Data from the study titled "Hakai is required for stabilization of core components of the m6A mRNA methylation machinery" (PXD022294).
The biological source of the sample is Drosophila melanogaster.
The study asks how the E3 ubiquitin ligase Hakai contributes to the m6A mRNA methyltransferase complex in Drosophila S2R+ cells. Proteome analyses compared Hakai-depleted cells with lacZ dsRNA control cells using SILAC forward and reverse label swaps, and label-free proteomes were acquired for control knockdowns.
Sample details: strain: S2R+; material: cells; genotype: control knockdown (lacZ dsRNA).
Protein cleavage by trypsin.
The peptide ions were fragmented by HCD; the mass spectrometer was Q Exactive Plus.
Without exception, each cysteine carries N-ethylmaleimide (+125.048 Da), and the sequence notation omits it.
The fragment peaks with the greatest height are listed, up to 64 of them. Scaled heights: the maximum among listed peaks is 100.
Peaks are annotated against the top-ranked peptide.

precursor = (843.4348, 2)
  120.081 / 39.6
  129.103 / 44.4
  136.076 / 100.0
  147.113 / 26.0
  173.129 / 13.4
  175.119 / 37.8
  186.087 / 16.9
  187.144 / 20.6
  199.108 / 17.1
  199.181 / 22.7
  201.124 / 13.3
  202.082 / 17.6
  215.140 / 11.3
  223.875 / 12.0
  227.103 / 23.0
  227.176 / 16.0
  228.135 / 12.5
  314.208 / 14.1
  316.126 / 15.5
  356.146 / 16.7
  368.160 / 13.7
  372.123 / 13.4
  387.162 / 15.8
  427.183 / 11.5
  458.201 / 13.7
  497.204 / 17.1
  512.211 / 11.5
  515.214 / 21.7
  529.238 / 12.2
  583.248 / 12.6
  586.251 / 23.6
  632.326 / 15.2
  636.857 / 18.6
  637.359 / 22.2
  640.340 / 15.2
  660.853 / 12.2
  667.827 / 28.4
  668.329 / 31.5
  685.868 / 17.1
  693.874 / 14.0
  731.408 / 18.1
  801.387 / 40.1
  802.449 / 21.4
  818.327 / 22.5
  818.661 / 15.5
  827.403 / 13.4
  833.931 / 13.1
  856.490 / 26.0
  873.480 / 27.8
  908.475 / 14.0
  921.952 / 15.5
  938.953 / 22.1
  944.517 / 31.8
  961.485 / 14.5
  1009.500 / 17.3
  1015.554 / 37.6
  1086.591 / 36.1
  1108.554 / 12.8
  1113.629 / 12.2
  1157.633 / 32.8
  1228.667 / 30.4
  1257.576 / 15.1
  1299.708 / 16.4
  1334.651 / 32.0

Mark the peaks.
mz,ion
147.11,y1
731.41,y9
802.45,y10
873.48,y11
944.52,y12
1015.55,y13
1086.59,y14
1157.63,y15
1228.67,y16
1299.71,y17
685.87,y18 2+
202.08,b2
316.13,b3
387.16,b4
458.20,b5
529.24,b6
129.10,y1-H2O
512.21,b6-NH3
583.25,b7-NH3

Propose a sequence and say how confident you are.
{"SNNAAAAAAAAAAAAAAAASK": "99%"}

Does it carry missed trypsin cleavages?
None present.